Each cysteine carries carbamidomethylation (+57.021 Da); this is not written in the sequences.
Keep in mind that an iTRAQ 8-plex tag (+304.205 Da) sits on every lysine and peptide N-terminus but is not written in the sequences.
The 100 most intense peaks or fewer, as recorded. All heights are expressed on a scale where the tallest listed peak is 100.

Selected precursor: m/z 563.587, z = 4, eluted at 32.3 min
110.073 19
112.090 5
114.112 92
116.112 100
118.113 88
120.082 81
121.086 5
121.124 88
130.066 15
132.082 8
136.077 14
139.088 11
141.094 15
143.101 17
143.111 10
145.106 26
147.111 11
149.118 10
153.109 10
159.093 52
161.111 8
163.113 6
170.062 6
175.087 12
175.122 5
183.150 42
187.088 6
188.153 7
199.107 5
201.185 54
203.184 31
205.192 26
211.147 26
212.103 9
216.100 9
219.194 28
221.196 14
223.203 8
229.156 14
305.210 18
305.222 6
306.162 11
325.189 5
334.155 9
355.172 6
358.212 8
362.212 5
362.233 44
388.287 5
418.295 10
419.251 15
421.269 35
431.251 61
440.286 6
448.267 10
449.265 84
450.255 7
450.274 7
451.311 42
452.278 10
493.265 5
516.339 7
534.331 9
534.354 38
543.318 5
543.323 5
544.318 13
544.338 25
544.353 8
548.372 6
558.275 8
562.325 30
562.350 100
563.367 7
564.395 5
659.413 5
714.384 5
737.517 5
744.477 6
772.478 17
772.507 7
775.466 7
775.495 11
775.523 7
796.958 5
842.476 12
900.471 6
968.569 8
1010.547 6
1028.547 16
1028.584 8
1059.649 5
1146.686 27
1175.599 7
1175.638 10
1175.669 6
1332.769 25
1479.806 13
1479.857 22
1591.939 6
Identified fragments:
- y1, 451.31
- y4, 775.50
- y6, 1059.65
- y7, 1146.69
- y8, 1332.77
- y9, 1479.86
- y10++, 796.96
- b1, 362.23
- b2, 449.27
- b4, 659.41
- b5, 772.48
- b2-H2O, 431.25
- b3-H2O, 544.34
- a2, 421.27
- a3, 534.35
- int PNL, 325.19
- int PLF, 358.21
- int WSQR, 558.28
- imm(W), 159.09
- whole tag, 305.21
- reporter, 114.11
- reporter, 116.11
- reporter, 118.11
Putative IDs:
1) GSIPLFWSQRPNLK	90%
PTMs: only the fixed ones; Chemical formula: C91[13C]14H167N27[15N]2O25; Calculated monoisotopic mass: 2250.3098 Da; Explained intensity: 43%; Bond coverage: 9 of 13; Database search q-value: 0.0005; Precursor neutral mass: 2250.319 Da; Order not shown by the fragments: I3-P4, Q9-R10, P11-L13

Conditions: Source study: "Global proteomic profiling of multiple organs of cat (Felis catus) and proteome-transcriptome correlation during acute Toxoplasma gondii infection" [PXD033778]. The material is from Felis catus. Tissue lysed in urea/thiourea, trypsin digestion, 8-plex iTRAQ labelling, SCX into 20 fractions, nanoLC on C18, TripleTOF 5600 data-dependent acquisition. The sample: time: 7 days post-infection. Proteins were digested with trypsin. The instrument used was TripleTOF 5600.